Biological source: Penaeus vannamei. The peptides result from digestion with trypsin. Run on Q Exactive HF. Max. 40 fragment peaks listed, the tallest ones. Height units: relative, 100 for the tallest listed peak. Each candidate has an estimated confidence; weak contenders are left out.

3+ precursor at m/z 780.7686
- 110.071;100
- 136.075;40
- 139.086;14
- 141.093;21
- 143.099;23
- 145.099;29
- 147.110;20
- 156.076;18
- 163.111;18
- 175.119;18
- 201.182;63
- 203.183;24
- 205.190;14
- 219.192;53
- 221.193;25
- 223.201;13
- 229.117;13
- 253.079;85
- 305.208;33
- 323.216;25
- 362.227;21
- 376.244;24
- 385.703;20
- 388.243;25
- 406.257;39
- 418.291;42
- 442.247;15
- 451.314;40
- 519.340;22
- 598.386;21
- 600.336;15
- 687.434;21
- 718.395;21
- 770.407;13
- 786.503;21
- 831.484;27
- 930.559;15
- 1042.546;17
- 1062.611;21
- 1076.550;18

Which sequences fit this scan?
[+304.2054]-TPALVFEHVNNTDFK[+304.2054]
Estimated confidence: firm, 99%

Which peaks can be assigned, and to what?
* 110.071 = immonium H
* 406.257 = b1
* 451.314 = y1
* 598.386 = y2
* 600.336 = b8²⁺
* 687.434 = b4
* 786.503 = b5
* 1042.546 = y6
* 1062.611 = b7